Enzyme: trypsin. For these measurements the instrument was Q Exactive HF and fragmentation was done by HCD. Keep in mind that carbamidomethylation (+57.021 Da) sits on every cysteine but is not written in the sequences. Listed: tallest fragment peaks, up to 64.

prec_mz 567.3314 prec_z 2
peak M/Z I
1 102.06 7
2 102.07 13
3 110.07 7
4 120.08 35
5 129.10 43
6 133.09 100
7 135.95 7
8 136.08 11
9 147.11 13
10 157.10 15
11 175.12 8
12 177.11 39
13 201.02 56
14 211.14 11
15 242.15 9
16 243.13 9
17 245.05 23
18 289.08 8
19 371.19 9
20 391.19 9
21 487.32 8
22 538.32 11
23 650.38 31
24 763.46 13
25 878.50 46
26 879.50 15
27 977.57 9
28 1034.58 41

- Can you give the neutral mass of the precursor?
  It is 1132.648 Da, since (m/z − 1.00728) × 2 gives that value.

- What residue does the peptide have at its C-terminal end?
  Lysine, written K.

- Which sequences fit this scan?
  VGVDIYNLIK (0.99)

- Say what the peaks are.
  m/z 129.10: a2+
m/z 136.08: Y immonium
m/z 147.11: y1+
m/z 157.10: b2+
m/z 371.19: b4+
m/z 487.32: y4+
m/z 650.38: y5+
m/z 763.46: y6+
m/z 878.50: y7+
m/z 977.57: y8+
m/z 1034.58: y9+

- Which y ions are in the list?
  y1, y4, y5, y6, y7, y8 and y9.

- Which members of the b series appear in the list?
  b2 and b4.

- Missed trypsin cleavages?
  Missed sites: 0.